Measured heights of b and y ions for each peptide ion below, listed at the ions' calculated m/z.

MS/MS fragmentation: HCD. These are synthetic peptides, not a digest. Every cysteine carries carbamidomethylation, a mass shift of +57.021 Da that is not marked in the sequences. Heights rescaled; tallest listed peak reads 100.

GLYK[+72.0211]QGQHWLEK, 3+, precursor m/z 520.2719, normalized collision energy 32
147.113	55	y(1)
171.113	53	b(2)
276.155	15	y(2)
334.176	5	b(3)
356.692	2	y(5)(2+)
389.239	16	y(3)
449.233	8	y(7)(2+)
513.262	5	y(8)(2+)
534.292	3	b(4)
575.319	23	y(4)
613.320	100	y(9)(2+)
694.852	59	y(10)(2+)
712.378	7	y(5)
719.372	1	b(6)
751.394	1	y(11)(2+)
840.436	2	y(6)
897.458	36	y(7)
984.490	6	b(8)
1025.516	21	y(8)

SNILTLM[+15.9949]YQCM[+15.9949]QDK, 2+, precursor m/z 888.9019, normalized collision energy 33
147.113	10	y(1)
202.082	100	b(2)
262.140	4	y(2)
315.166	43	b(3)
390.198	3	y(3)
428.250	7	b(4)
529.298	7	b(5)
537.234	8	y(4)

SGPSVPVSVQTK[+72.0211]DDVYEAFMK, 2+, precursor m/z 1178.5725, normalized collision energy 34
147.113	51	y(1)
242.114	54	b(3)
278.153	67	y(2)
329.146	44	b(4)
425.222	62	y(3)
428.214	39	b(5)
496.259	73	y(4)
625.301	64	y(5)
788.365	87	y(6)
887.433	46	y(7)
1002.460	51	y(8)
1117.487	74	y(9)
1317.603	51	y(10)
1418.651	86	y(11)
1546.709	39	y(12)
1645.778	28	y(13)
1732.810	36	y(14)
1928.931	100	y(16)

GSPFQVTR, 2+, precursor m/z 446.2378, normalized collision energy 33
145.061	8	b(2)
175.119	14	y(1)
242.114	1	b(3)
252.150	1	y(4)(2+)
276.167	10	y(2)
325.685	3	y(5)(2+)
374.211	43	y(6)(2+)
375.235	26	y(3)
389.182	1	b(4)
417.727	1	y(7)(2+)
503.294	86	y(4)
517.241	1	b(5)
616.309	1	b(6)
650.362	100	y(5)
747.415	43	y(6)

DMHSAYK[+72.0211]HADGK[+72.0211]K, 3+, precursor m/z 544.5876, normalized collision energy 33
147.113	26	y(1)
247.075	5	b(2)
347.229	12	y(2)
364.190	41	y(6)(2+)
384.134	47	b(3)
404.250	57	y(3)
453.195	1	b(7)(2+)
464.248	17	y(7)(2+)
471.166	14	b(4)
519.277	48	y(4)
521.724	16	b(8)(2+)
542.203	19	b(5)
545.780	23	y(8)(2+)
557.243	5	b(9)(2+)
581.299	19	y(9)(2+)
590.314	100	y(5)
614.756	5	b(10)(2+)
624.815	93	y(10)(2+)
643.267	3	b(11)(2+)
693.344	43	y(11)(2+)
705.266	25	b(6)
727.373	78	y(6)
743.325	2	b(12)(2+)
905.382	26	b(7)
927.489	16	y(7)
1042.441	1	b(8)
1090.553	11	y(8)
1113.478	1	b(9)
1161.590	8	y(9)
1248.622	9	y(10)
1285.527	2	b(11)

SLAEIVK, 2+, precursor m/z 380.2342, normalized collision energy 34
147.113	100	y(1)
201.123	24	b(2)
246.181	41	y(2)
272.160	9	b(3)
359.265	12	y(3)
488.308	7	y(4)
559.345	35	y(5)
672.429	4	y(6)

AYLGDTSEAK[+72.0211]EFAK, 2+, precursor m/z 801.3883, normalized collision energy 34
147.113	8	y(1)
218.150	3	y(2)
235.108	13	b(2)
348.192	1	b(3)
365.218	3	y(3)
694.377	3	y(5)
765.414	6	y(6)
894.457	3	y(7)
981.489	6	y(8)
1082.536	5	y(9)
1108.516	100	b(10)
1197.563	3	y(10)
1254.585	14	y(11)
1367.669	5	y(12)

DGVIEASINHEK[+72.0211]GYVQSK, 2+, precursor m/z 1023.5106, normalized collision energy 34
147.113	11	y(1)
173.056	10	b(2)
234.145	31	y(2)
272.124	100	b(3)
362.203	24	y(3)
385.208	15	b(4)
461.272	20	y(4)
514.251	10	b(5)
585.288	5	b(6)
624.335	7	y(5)
631.312	6	y(10)(2+)
672.320	5	b(7)
681.357	21	y(6)
766.889	11	y(13)(2+)
831.410	6	y(14)(2+)
881.473	18	y(7)
887.952	8	y(15)(2+)
965.997	4	y(17)(2+)
1010.515	15	y(8)
1036.506	5	b(10)
1147.574	19	y(9)
1165.548	12	b(11)
1261.617	22	y(10)
1365.664	12	b(12)
1374.701	12	y(11)
1422.686	11	b(13)
1461.733	26	y(12)
1532.770	19	y(13)
1585.749	21	b(14)
1661.813	17	y(14)
1684.818	12	b(15)

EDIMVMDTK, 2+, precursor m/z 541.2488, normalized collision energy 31
147.113	85	y(1)
245.077	77	b(2)
248.160	100	y(2)
297.152	1	y(5)(2+)
358.161	28	b(3)
362.672	3	y(6)(2+)
363.187	34	y(3)
419.214	6	y(7)(2+)
489.201	1	b(4)
494.228	83	y(4)
588.270	7	b(5)
593.296	90	y(5)
724.337	65	y(6)
837.421	20	y(7)
952.448	7	y(8)

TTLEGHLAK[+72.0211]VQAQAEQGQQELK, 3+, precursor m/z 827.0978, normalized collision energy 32
147.113	62	y(1)
203.103	39	b(2)
260.197	22	y(2)
389.239	14	y(3)
412.219	1	b(8)(2+)
415.722	3	y(7)(2+)
480.243	8	y(8)(2+)
512.277	57	b(9)(2+)
515.762	1	y(9)(2+)
517.298	25	y(4)
561.811	17	b(10)(2+)
625.841	9	b(11)(2+)
639.310	18	b(6)
645.357	9	y(5)
661.359	47	b(12)(2+)
679.339	3	y(12)(2+)
702.378	100	y(6)
725.388	1	b(13)(2+)
752.394	22	b(7)
760.907	7	b(14)(2+)
823.431	34	b(8)
825.428	9	b(15)(2+)
830.437	33	y(7)
889.458	1	b(16)(2+)
959.479	50	y(8)
981.998	3	b(18)(2+)
1018.032	3	y(18)(2+)
1023.547	67	b(9)
1030.516	70	y(9)
1082.553	2	y(19)(2+)
1122.615	47	b(10)
1158.575	22	y(10)
1189.619	2	y(21)(2+)
1229.612	42	y(11)
1250.674	20	b(11)
1321.711	17	b(12)
1357.671	4	y(12)
1449.770	5	b(13)
1456.739	6	y(13)
1520.807	2	b(14)
1649.849	1	b(15)
1777.908	1	b(16)
1840.976	1	y(16)

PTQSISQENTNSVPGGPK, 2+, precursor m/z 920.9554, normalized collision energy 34
147.113	3	y(1)
199.108	4	b(2)
244.166	5	y(2)
301.187	2	y(3)
327.166	15	b(3)
358.208	4	y(4)
414.198	12	b(4)
455.261	100	y(5)
554.330	3	y(6)
641.362	2	y(7)
755.405	5	y(8)
856.452	3	y(9)
970.495	8	y(10)
1099.538	8	y(11)
1227.596	5	y(12)
1314.628	20	y(13)
1427.713	5	y(14)
1514.745	4	y(15)

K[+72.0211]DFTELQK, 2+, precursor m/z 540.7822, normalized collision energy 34
147.113	97	y(1)
259.153	5	y(4)(2+)
275.171	50	y(2)
316.150	85	b(2)
388.255	44	y(3)
463.219	36	b(3)
517.298	24	y(4)
564.266	5	b(4)
618.346	46	y(5)
693.309	20	b(5)
765.414	100	y(6)
806.393	5	b(6)
880.441	98	y(7)